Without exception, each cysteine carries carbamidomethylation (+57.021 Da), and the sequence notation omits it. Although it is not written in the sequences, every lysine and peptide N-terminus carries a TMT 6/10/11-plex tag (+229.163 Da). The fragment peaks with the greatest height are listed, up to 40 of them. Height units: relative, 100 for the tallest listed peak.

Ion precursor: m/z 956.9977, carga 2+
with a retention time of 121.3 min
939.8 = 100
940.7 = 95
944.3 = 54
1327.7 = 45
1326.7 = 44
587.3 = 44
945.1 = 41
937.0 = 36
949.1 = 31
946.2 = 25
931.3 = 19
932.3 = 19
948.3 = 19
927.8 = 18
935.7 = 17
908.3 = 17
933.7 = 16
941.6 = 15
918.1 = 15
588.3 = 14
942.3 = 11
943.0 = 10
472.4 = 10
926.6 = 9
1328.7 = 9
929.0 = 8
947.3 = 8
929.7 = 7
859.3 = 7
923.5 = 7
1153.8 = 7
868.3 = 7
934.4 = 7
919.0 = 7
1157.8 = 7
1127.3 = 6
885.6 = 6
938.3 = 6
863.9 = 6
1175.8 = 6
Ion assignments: no assignments
Candidates: unknown

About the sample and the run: The sample is from Homo sapiens. Sample conditions: material: GFP-trap pulldown from cultured cells; treatment: GFP-trap pull-down; method: TMT 10plex, high-pH fractionated, SPS-MS3, Proteome Discoverer result file. The protease used was trypsin. How were the ions fragmented? By CID. Expect fragment mass errors of up to 0.5 m/z.